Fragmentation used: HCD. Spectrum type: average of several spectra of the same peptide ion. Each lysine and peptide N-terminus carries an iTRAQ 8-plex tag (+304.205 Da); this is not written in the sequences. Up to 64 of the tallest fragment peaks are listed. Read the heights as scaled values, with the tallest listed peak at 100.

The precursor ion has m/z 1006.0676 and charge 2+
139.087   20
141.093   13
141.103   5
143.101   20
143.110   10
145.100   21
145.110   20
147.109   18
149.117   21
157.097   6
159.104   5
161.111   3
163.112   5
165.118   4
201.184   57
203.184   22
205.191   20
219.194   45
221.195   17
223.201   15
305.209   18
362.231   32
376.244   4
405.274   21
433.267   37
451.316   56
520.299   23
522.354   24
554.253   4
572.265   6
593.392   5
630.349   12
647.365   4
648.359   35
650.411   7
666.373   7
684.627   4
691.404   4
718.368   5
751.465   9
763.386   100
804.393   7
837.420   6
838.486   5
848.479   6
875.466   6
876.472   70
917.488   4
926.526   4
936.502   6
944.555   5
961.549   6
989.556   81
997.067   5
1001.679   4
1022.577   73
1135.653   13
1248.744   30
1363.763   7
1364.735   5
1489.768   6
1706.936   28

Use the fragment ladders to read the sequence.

The precursor is at m/z 1006.0676, its charge is 2+, and its neutral mass is 2010.121 Da.

Take water plus a proton (19.018) as the start and read the y series from the C-terminus:
y1 451.316: +432.298 = K(+304.21)
y2 522.354: +71.038 = A
y3 593.392: +71.038 = A
y4 650.411: +57.019 = G
y5 751.465: +101.054 = T
y6 838.486: +87.021 = S
y8 1022.577: +184.091 = perhaps P + S (order unknown)
y9 1135.653: +113.076 = L/I
y10 1248.744: +113.091 = L/I
y11 1363.763: +115.019 = tentatively D
The gap from the last y ion to the whole peptide (MH+) is 647.36, which corresponds to an unassigned stretch

Starting from a proton (1.007), the b series reads from the N-terminus:
b1 362.231: +361.224 = G with the terminal +304.21
b2 433.267: +71.036 = A
b3 520.299: +87.032 = S
b4 648.359: +128.060 = Q
b5 763.386: +115.027 = tentatively D
b6 876.472: +113.086 = L/I
b7 989.556: +113.084 = L/I
b 1489.768: +500.212 = an unassigned stretch
From the last b ion to the whole peptide (MH+ - H2O): 503.35 = perhaps A + K(+304.21) (order unknown)

Together the steps give GASQ[115.027]LL[184.091]STGAAK, with each open stretch written as its mass. L = Leu or Ile.

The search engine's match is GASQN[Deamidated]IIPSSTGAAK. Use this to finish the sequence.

115.027: N[Deamidated], 115.027 by calculation
184.091: PS, 184.085 by calculation
Whole peptide: calculated 2010.121 Da, measured 2010.121.

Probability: 0.99
Assignments: 763.386 b5, 989.556 b7, 1022.577 y8, 876.472 b6, 451.316 y1, 433.267 b2, 648.359 b4, 362.231 b1, 1248.744 y10, 522.354 y2, 520.299 b3, 405.274 a2, 305.209 cleaved tag, 1135.653 y9, 630.349 b4-H2O, 751.465 y5, 650.411 y4, 1363.763 y11, 848.479 a6, 961.549 a7, 1489.768 b13, 997.067 p-H2O^2, 593.392 y3, 838.486 y6